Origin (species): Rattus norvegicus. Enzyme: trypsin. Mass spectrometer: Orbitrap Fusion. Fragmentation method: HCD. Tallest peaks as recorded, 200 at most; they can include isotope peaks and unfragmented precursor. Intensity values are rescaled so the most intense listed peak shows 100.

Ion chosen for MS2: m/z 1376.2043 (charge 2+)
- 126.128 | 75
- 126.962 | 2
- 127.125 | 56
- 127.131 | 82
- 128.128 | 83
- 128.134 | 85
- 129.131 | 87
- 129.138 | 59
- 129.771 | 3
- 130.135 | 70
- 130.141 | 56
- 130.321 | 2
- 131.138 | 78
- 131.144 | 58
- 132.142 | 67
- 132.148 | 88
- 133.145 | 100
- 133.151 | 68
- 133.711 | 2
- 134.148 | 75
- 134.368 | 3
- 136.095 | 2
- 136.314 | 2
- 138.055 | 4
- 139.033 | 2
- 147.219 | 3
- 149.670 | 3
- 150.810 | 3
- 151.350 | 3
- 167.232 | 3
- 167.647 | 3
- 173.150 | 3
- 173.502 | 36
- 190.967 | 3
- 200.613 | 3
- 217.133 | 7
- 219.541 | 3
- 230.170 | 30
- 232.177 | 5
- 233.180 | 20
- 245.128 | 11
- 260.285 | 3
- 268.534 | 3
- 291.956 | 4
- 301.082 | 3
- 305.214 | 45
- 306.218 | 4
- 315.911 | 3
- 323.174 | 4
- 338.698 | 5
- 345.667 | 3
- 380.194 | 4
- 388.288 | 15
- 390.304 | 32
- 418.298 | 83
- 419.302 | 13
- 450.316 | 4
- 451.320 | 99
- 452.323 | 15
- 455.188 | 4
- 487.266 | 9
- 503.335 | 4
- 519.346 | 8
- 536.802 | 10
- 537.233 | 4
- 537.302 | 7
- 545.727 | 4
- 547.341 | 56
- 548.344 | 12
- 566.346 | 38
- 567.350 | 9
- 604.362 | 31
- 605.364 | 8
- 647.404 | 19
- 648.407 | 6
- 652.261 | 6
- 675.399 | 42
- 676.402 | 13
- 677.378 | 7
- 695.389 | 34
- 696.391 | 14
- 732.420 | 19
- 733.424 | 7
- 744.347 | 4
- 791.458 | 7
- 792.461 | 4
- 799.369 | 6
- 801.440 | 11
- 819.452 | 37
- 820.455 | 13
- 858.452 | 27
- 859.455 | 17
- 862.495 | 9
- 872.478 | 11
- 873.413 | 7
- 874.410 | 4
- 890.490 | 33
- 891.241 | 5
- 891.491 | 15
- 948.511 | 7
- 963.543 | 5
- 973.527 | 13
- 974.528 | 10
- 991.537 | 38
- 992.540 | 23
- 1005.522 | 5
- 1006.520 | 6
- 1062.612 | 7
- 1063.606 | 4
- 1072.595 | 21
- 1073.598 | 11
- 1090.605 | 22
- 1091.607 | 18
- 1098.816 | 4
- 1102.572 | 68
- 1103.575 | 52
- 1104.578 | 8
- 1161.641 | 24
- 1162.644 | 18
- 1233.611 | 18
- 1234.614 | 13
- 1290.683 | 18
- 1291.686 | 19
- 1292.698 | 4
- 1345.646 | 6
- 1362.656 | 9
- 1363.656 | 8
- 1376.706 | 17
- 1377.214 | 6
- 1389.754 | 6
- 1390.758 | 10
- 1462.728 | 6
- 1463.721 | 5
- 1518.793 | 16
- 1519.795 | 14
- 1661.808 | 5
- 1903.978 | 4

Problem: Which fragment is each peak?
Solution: 451.32: y1 +K[+304.2071]; 566.35: y2 +D; 695.39: y3 +E; 858.45: y4 +Y; 1005.52: y5 +F; 1102.57: y6 +P; 1233.61: y7 +M; 1362.66: y8 +E; 1661.81: y11 +AEV; 418.30: b1 +[+304.2071]-L; 547.34: b2 +E; 604.36: b3 +G; 675.40: b4 +A; 732.42: b5 +G; 819.45: b6 +S; 890.49: b7 +A; 991.54: b8 +T; 1090.61: b9 +V; 1161.64: b10 +A; 1290.68: b11 +E; 1389.75: b12 +V; 1518.79: b13 +E; 677.38: y3-18; 801.44: b6-18; 872.48: b7-18; 973.53: b8-18; 1072.60: b9-18; 390.30: a1; 519.35: a2; 647.40: a4; 791.46: a6; 862.50: a7; 963.54: a8; 1062.61: a9; 217.13: internal-PF-28; 245.13: internal-PF; 537.23: internal-PFYE; 652.26: internal-PFYED; 305.21: cleaved tag; 126.13: reporter; 127.13: reporter; 127.13: reporter; 128.13: reporter; 128.13: reporter; 129.13: reporter; 129.14: reporter; 130.14: reporter; 130.14: reporter; 131.14: reporter; 131.14: reporter; 132.14: reporter; 132.15: reporter; 133.15: reporter; 133.15: reporter; 134.15: reporter; 306.22: cleaved tag 13C; 419.30: b1 13C; 452.32: y1 13C; 548.34: b2 13C; 567.35: y2 13C; 605.36: b3 13C; 648.41: a4 13C; 676.40: b4 13C; 696.39: y3 13C; 733.42: b5 13C; 792.46: a6 13C; 820.46: b6 13C; 859.46: y4 13C; 891.49: b7 13C; 974.53: b8-18 13C; 992.54: b8 13C; 1006.52: y5 13C; 1063.61: a9 13C; 1073.60: b9-18 13C; 1091.61: b9 13C; 1103.58: y6 13C; 1104.58: y6 13C2; 1162.64: b10 13C; 1234.61: y7 13C; 1291.69: b11 13C; 1292.70: b11 13C2; 1363.66: y8 13C; 1519.80: b13 13C

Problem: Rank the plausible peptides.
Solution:
1. [+304.2071]-LEGAGSATVAEVEMPFYEDK[+304.2071] (confidence 99%)

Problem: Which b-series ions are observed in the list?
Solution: b1, b2, b3, b4, b5, b6, b7, b8, b9, b10, b11, b12 and b13.